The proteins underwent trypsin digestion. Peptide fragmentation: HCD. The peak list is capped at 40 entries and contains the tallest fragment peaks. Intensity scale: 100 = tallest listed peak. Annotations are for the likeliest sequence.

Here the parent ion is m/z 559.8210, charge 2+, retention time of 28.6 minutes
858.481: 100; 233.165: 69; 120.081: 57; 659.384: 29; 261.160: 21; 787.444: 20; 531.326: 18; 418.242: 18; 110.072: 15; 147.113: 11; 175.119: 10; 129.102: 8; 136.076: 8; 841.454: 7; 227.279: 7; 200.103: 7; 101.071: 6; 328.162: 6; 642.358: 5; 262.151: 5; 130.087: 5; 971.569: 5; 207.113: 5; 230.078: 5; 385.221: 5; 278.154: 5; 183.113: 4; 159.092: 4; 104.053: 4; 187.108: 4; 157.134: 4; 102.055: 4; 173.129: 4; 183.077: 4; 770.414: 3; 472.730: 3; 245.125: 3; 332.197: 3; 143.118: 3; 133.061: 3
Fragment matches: 175.12 = y1; 262.15 = y2; 418.24 = y4; 531.33 = y5; 659.38 = y6; 787.44 = y7; 858.48 = y8; 971.57 = y9; 261.16 = b2; 332.20 = b3; 245.13 = y2-NH3; 642.36 = y6-NH3; 770.41 = y7-NH3; 385.22 = y7-H2O^2+; 841.45 = y8-NH3; 233.17 = a2; 187.11 = int VS; 200.10 = int AQ; 328.16 = int AQQ; 101.07 = imm Q; 120.08 = imm F
Likeliest peptide: FIAQQLGVSR, 99%
Modified residues: none; Precursor error: +2.7 ppm; Backbone bonds with an ion: 8 of 9; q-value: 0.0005